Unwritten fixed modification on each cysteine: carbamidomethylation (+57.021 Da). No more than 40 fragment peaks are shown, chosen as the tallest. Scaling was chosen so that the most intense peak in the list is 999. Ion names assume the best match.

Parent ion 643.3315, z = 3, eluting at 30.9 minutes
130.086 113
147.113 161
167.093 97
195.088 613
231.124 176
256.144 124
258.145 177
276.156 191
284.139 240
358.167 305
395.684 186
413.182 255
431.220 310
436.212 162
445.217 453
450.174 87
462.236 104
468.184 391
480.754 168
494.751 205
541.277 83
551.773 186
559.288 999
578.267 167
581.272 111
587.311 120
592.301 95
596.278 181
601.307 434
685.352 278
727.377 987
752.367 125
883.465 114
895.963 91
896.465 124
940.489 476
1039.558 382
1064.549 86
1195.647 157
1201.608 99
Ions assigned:
y1 +K 147.11
y2 +E 276.16
y3 +W 462.24
y4 +P 559.29
y6 +PA 727.38
y8 +GV 883.47
y9 +G 940.49
y10 +V 1039.56
y12 +GV 1195.65
y18^2+ 895.96
b2 +HG 195.09
b5 +TGD 468.18
b6 +K 596.28
b8^2+ +HG 395.68
b9^2+ +V 445.22
b10^2+ +V 494.75
b12^2+ +GG 551.77
b13 +V 1201.61
b13^2+ 601.31
b15^2+ +PA 685.35
y1-NH3 130.09
y2-H2O 258.15
y4-H2O 541.28
b5-H2O 450.17
b6-H2O 578.27
b7-H2O^2+ 358.17
b9-H2O^2+ 436.21
b13-H2O^2+ 592.30
a2 167.09
PW-CO internal 256.14
PW internal 284.14
PWE internal 413.18
PAPWE internal 581.27
y18^2+ 13C 896.47
Rank 1: HGTGDKHGVVGGVPAPWEK
ID confidence: 0.99
Alternative assignments: none close
Modified residues: none
Chemical formula: C86H130N26O25
Intensity explained: 90%
Backbone bonds with an ion: 15 of 18
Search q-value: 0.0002
Order not shown by the fragments: T3-D5, P14-A15

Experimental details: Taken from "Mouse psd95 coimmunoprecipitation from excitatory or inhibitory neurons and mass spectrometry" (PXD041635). In terms of species, the sample is from Mus musculus. Sample details: genotype: PSD95-GFP knock-in, Cre in CaMKII excitatory neurons; neuron type: excitatory; extract: GFP nanobody pull-down of PSD95 complexes. The peptides result from digestion with trypsin. Run on LTQ, fragmented with HCD.